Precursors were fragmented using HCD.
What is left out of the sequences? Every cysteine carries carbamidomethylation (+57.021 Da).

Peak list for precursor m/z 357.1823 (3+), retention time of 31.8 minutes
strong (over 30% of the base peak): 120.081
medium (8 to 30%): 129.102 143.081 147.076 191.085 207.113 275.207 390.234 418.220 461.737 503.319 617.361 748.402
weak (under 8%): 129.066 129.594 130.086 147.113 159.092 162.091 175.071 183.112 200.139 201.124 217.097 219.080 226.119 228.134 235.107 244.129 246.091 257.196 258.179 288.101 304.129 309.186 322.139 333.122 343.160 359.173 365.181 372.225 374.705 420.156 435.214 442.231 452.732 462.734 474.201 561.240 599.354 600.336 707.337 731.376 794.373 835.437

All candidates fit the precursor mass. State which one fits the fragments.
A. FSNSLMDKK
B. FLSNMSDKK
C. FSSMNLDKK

The answer is C. How many b and y ions match? 7 for A, 4 for B and 13 for C.

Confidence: high
Annotation: 120.081 is immonium F; 129.102 is y1-H2O; 129.594 is y2-NH3^2+; 130.086 is y1-NH3; 147.076 is internal SS-CO; 147.113 is y1; 175.071 is internal SS; 191.085 is internal SM-CO; 200.139 is internal NL-CO; 207.113 is a2; 217.097 is b2-H2O; 219.080 is internal SM; 228.134 is internal NL; 235.107 is b2; 244.129 is internal DK; 246.091 is internal MN; 257.196 is y2-H2O; 258.179 is y2-NH3; 275.207 is y2; 304.129 is b3-H2O; 309.186 is y5^2+; 322.139 is b3; 333.122 is internal SMN; 343.160 is internal NLD; 359.173 is internal MNL; 372.225 is y3-H2O; 374.705 is y6^2+; 390.234 is y3; 418.220 is y7^2+; 420.156 is internal SSMN; 452.732 is y8-H2O^2+; 461.737 is y8^2+; 474.201 is internal MNLD; 503.319 is y4; 599.354 is y5-H2O; 600.336 is y5-NH3; 617.361 is y5; 731.376 is y6-NH3; 748.402 is y6; 835.437 is y7